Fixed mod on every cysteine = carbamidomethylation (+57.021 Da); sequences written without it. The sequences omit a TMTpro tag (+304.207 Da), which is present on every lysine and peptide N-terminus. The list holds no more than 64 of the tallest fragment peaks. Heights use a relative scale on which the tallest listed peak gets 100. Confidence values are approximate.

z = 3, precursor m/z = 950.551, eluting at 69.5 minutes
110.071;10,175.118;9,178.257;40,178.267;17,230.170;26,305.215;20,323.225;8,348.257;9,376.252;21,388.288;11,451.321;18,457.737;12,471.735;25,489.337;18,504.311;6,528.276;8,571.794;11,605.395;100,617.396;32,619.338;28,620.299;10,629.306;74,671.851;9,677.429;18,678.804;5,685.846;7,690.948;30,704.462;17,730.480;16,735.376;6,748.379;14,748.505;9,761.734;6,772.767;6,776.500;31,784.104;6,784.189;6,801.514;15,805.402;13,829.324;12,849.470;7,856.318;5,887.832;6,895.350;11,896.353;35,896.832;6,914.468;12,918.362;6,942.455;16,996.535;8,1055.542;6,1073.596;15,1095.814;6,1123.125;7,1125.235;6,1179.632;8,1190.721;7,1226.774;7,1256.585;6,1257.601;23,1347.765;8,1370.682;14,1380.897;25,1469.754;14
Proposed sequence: AQDEGHLSDIVPFKVPGK [very high, 99%]
Mods: only the fixed ones
Explained intensity: 61%
Organism: Mus musculus
Observed mass: 2848.631 Da
Order not fixed by the main ion series: P12-K14, P16-G17
Fragment annotation: 605.395: y3, 629.306: b9++, 776.500: int(VPFK), 690.948: y7++, 619.338: b3, 471.735: b6++, 1380.897: y7, 1257.601: b9, 376.252: b1, 305.215: cleaved tag, 451.321: y1, 677.429: int(PFK), 704.462: y4, 942.455: b6, 1073.596: b14++, 1370.682: b10, 1469.754: b11, 748.379: b4, 805.402: b5, 914.468: a6, 571.794: b8++, 110.071: H immonium, 620.299: b9-H2O++, 348.257: a1, 528.276: b7++, 685.846: b10++, 1123.125: b15++, 735.376: b11++, 1055.542: b7, 504.311: b2

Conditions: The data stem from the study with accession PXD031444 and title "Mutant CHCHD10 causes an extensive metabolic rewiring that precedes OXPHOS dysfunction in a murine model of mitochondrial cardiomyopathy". The biological source of the sample is Mus musculus. Heart tissue was minced, homogenized and lysed in 9 M urea, 50 mM Tris pH 8 with phosphatase and protease inhibitors. LC-MS/MS was run on an Orbitrap Fusion Lumos. Recorded for this sample: material: heart. The sample was digested using trypsin. Acquisition: HCD on Orbitrap Fusion Lumos.